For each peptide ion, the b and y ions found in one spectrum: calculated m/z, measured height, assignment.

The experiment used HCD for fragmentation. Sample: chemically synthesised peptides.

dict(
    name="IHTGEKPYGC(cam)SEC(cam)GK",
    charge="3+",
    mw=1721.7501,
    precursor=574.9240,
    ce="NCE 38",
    peak_mz=np.array([147.113, 204.134, 251.150, 352.198, 364.165, 492.251, 493.208, 529.208, 538.262, 580.240, 593.255, 666.357, 686.287, 736.811, 740.270, 797.292, 805.340, 960.355, 1057.408, 1143.525, 1185.503, 1371.567]),
    I=np.array([12, 23, 100, 7, 50, 3, 11, 18, 4, 22, 13, 2, 6, 17, 16, 66, 2, 36, 88, 1, 5, 1]),
    assignment=["y1", "y2", "b2", "b3", "y3", "b9++", "y4", "y9++", "b5", "y5", "y10++", "b6", "y12++", "y13++", "y6", "y7", "y14++", "y8", "y9", "b10", "y10", "y12"]
)

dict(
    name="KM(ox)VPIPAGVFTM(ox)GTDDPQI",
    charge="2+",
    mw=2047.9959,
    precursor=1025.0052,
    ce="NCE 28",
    peak_mz=np.array([260.160, 276.138, 357.213, 375.206, 472.240, 585.343, 682.396, 745.336, 753.433, 810.454, 846.902, 892.372, 895.429, 909.523, 959.458, 993.419, 1056.591, 1140.488, 1157.639, 1296.578, 1304.674, 1464.667, 1692.797]),
    I=np.array([7, 5, 100, 25, 12, 71, 2, 6, 10, 4, 4, 4, 3, 21, 5, 8, 9, 5, 4, 2, 5, 8, 2]),
    assignment=["y2", "b2", "y3", "b3", "y4", "b5", "b6", "y7", "b7", "b8", "b16++", "y8", "b17++", "b9", "b18++", "y9", "b10", "y10", "b11", "y12", "b12", "y14", "b16"]
)

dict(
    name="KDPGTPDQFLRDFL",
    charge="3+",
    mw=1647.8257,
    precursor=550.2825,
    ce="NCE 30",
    peak_mz=np.array([132.102, 244.129, 275.653, 279.170, 298.656, 332.195, 341.182, 356.169, 398.203, 405.729, 420.198, 469.758, 493.733, 499.251, 550.298, 575.798, 628.325, 663.382, 685.839, 703.359, 711.331, 759.373, 810.451, 839.389, 938.509, 986.458, 1053.536, 1150.589]),
    I=np.array([30, 22, 2, 6, 1, 1, 1, 4, 4, 8, 8, 3, 8, 100, 57, 30, 6, 84, 34, 9, 29, 44, 78, 28, 20, 5, 10, 3]),
    assignment=["y1", "b2", "y4++", "y2", "b6++", "y5++", "b3", "b7++", "b4", "y6++", "b8++", "y7++", "b9++", "b5", "y4", "y9++", "b11++", "y5", "b12++", "y12++", "b7", "b13++", "y6", "b8", "y7", "b9", "y8", "y9"]
)

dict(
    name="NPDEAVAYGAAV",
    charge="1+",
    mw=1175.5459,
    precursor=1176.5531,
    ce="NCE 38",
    peak_mz=np.array([189.123, 212.103, 327.130, 456.173, 527.210, 626.278]),
    I=np.array([10, 46, 27, 79, 100, 29]),
    assignment=["y2", "b2", "b3", "b4", "b5", "b6"]
)

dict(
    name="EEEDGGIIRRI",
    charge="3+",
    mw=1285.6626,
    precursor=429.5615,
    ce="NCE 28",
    peak_mz=np.array([132.102, 222.656, 259.092, 279.198, 288.203, 335.740, 364.250, 392.761, 444.304, 450.275, 514.796, 557.388, 579.317]),
    I=np.array([1, 1, 2, 4, 1, 3, 7, 79, 1, 76, 100, 1, 12]),
    assignment=["y1", "y3++", "b2", "y4++", "y2", "y5++", "y6++", "y7++", "y3", "y8++", "y9++", "y4", "y10++"]
)

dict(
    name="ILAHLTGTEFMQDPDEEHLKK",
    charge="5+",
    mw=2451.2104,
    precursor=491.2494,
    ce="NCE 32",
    peak_mz=np.array([147.113, 227.175, 275.208, 332.510, 388.292, 392.222, 435.271, 468.761, 498.261, 525.351, 548.355, 555.775, 654.393, 685.324, 706.425, 783.436, 807.472, 898.463, 936.515, 995.516, 1083.583, 1110.543]),
    I=np.array([19, 8, 10, 16, 7, 3, 9, 9, 100, 8, 12, 16, 9, 3, 3, 14, 8, 18, 50, 25, 11, 3]),
    assignment=["y1", "b2", "y2", "y8+++", "y3", "y6++", "b4", "b9++", "y8++", "y4", "b5", "y9++", "y5", "y11++", "b7", "y6", "b8", "y7", "b9", "y8", "b10", "y9"]
)

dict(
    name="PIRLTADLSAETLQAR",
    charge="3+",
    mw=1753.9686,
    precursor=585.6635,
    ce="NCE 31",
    peak_mz=np.array([175.119, 211.144, 246.156, 367.245, 374.215, 384.224, 440.766, 484.282, 487.299, 519.801, 581.377, 584.322, 588.346, 652.414, 717.389, 767.441, 788.426, 875.458, 880.525, 967.557, 988.542, 1038.594]),
    I=np.array([34, 12, 14, 4, 34, 76, 16, 18, 39, 9, 5, 5, 96, 10, 85, 100, 57, 44, 36, 21, 4, 16]),
    assignment=["y1", "b2", "y2", "b3", "y3", "b7++", "b8++", "b9++", "y4", "b10++", "b5", "b11++", "y5", "b6", "y6", "b7", "y7", "y8", "b8", "b9", "y9", "b10"]
)

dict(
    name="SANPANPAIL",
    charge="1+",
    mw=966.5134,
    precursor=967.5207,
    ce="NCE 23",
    peak_mz=np.array([245.186, 273.119, 370.172, 413.276, 441.209, 527.319, 555.252, 652.305, 695.409, 723.342, 809.452, 836.426]),
    I=np.array([2, 3, 3, 51, 15, 17, 100, 6, 46, 28, 11, 88]),
    assignment=["y2", "b3", "b4", "y4", "b5", "y5", "b6", "b7", "y7", "b8", "y8", "b9"]
)

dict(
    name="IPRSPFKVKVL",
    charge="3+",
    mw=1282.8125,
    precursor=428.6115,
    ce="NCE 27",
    peak_mz=np.array([132.102, 211.144, 227.642, 229.670, 231.170, 276.169, 293.718, 349.703, 359.265, 367.245, 367.252, 413.750, 415.779, 454.277, 458.334, 463.285, 527.332, 537.345, 551.330, 576.866, 585.872, 698.398, 733.497, 826.493, 917.582, 925.562]),
    I=np.array([16, 1, 1, 1, 3, 1, 2, 1, 5, 1, 1, 3, 1, 4, 7, 6, 10, 3, 1, 26, 100, 6, 1, 2, 1, 2]),
    assignment=["y1", "b2", "b4++", "y4++", "y2", "b5++", "y5++", "b6++", "y3", "b3", "y6++", "b7++", "y7++", "b4", "y4", "b8++", "b9++", "y9++", "b5", "b10++", "y10++", "b6", "y6", "b7", "y8", "b8"]
)

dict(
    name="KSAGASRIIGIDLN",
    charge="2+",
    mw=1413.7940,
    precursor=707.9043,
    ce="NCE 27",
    peak_mz=np.array([133.061, 216.134, 246.145, 361.172, 527.822, 531.277, 585.336, 641.878, 644.361, 884.531, 1000.579, 1054.637, 1128.637, 1169.664, 1199.674, 1286.706]),
    I=np.array([30, 8, 12, 10, 32, 25, 100, 80, 8, 26, 8, 12, 11, 12, 10, 24]),
    assignment=["y1", "b2", "y2", "y3", "b11++", "y5", "b12++", "b13++", "y6", "b9", "y9", "b11", "y11", "b12", "y12", "y13"]
)